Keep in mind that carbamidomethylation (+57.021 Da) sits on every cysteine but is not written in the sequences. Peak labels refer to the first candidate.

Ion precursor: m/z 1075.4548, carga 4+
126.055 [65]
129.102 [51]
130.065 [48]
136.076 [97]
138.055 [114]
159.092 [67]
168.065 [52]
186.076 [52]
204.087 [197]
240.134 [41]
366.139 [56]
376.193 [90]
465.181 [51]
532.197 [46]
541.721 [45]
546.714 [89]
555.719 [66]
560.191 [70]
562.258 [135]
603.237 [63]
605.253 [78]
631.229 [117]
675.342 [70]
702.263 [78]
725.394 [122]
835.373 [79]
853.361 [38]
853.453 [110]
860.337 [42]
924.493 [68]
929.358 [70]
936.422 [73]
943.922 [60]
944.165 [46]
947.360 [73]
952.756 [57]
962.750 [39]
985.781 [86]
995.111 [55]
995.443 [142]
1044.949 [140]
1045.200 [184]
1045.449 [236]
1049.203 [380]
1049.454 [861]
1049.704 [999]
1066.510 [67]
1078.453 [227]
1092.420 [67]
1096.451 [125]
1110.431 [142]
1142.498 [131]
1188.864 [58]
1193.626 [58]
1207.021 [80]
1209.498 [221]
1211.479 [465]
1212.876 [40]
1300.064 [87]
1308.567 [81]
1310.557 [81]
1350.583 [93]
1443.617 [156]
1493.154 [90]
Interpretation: no reliable match

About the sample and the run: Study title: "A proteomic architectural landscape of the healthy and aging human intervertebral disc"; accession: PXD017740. The biological source of the sample is Homo sapiens. Pulverised disc tissue extracted with 4M GuHCl, ethanol precipitated, reduced/alkylated, trypsin/LysC digested, high-pH reversed-phase fractionated into 4 fractions; nanoLC C18 50 cm, Orbitrap Fusion Lumos, positive DDA, HCD, label-free MaxQuant LFQ. Sample details: material: intervertebral disc; extract: 4M guanidine hydrochloride extract, tryptic peptides; fraction: high pH reversed-phase fraction 2. The protein sample was treated with trypsin for digestion. Run on Orbitrap Fusion Lumos, fragmented with HCD.